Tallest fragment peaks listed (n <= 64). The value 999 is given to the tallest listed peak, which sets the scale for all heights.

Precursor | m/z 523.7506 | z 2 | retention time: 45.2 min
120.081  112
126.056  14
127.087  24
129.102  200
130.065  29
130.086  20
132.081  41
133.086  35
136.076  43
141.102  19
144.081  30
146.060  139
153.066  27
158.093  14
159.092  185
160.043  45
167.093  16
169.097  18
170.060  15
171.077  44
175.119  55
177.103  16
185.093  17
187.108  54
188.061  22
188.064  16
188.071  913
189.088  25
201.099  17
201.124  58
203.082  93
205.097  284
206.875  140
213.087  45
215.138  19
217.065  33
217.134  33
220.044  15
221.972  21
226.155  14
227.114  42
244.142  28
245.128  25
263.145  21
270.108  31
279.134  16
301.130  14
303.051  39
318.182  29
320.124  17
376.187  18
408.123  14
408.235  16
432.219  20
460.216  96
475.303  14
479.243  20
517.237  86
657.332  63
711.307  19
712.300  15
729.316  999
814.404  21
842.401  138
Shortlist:
- SRSEGPDLW (prob. 98%)
Matched intensity: 43%; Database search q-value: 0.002; Species: Homo sapiens
What each peak is:
729.316: b7
205.097: y1
159.092: immonium W
842.401: b8
460.216: b4
517.237: b5
213.087: PD internal
227.114: b2-NH3
270.108: GPD internal
318.182: y2
244.142: b2
814.404: a8
432.219: a4
711.307: b7-H2O
185.093: PD-CO internal

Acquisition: Organism(s): Homo sapiens. Conditions of this sample: material: organoid conditioned medium; treatment: forskolin; dose: 10 µM; time: 24 h secretion after 5 days differentiation; extract: 10 kDa filtrate, endogenous peptides. The digest was prepared with trypsin. MS/MS on Q Exactive HF, fragmentation by HCD.